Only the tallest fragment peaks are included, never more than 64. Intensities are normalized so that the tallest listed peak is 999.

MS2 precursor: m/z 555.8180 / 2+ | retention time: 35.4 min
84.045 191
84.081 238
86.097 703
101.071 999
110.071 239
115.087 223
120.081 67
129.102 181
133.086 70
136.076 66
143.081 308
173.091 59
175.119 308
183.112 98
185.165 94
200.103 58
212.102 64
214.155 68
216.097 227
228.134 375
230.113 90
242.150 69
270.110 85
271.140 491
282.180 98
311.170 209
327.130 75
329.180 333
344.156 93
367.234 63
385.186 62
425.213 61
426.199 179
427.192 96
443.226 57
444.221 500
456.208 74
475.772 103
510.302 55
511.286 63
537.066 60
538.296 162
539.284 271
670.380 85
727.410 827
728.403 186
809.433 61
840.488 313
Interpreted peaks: 84.045 -> immonium Q-NH3; 86.097 -> immonium L/I; 101.071 -> immonium Q; 115.087 -> a2; 143.081 -> b2; 175.119 -> y1; 200.103 -> internal AQ; 214.155 -> internal QL-CO; 242.150 -> internal QL; 270.110 -> internal PGD; 271.140 -> b3; 427.192 -> y4-NH3; 444.221 -> y4; 475.772 -> y9-H2O^2; 511.286 -> y10-H2O^2; 670.380 -> y6; 727.410 -> y7; 840.488 -> y8
Call: AAQLGILPGDR
Posterior probability: 99%
Elemental formula: C48H83N15O15
Calculated monoisotopic mass: 1109.6193 Da
Precursor mass error: +1.9 ppm
Explained intensity: 58%
Bond coverage: 6 of 10
Precursor neutral mass: 1109.621 Da
Order not shown by the fragments: P8-D10

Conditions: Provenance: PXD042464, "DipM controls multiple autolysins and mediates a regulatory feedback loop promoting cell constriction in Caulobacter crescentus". Organism(s): Caulobacter vibrioides. Sample details: strain: NA1000 derivative; material: cells; extract: anti-FLAG co-immunoprecipitation after formaldehyde crosslinking. The digesting enzyme was trypsin. Acquisition details: instrument Q Exactive Plus, fragmentation HCD.